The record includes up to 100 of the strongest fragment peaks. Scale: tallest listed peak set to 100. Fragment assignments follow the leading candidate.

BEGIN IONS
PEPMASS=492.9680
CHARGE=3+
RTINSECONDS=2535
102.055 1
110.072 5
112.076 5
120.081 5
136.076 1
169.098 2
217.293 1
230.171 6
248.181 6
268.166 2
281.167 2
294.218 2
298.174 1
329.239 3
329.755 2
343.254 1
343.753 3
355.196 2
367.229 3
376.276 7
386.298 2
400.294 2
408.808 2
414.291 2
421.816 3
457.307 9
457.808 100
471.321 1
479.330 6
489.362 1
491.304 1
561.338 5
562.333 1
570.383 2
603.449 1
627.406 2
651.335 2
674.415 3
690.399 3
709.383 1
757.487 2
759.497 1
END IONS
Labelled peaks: E immonium at 102.055; tag ion at 230.171; y1 at 376.276; a2 at 386.298; b2 at 414.291; b4 at 674.415; y4 at 690.399
Ranking:
* [TMT6plex]-AIM[Oxidation]LLEGQK[TMT6plex] (0.90)
Elemental formula: C60[13C]8H119N13[15N]2O18S
Precursor neutral mass: 1475.882 Da
Order taken from the database: A1-I2, M3-L4, E6-Q8

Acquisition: The specimen is from Rattus norvegicus. Sample details: material: adenohypophysis; multiplexed conditions: negative control and GnRH (gonadorelin) treated. The protein sample was treated with trypsin for digestion. These are HCD spectra acquired on Q Exactive HF.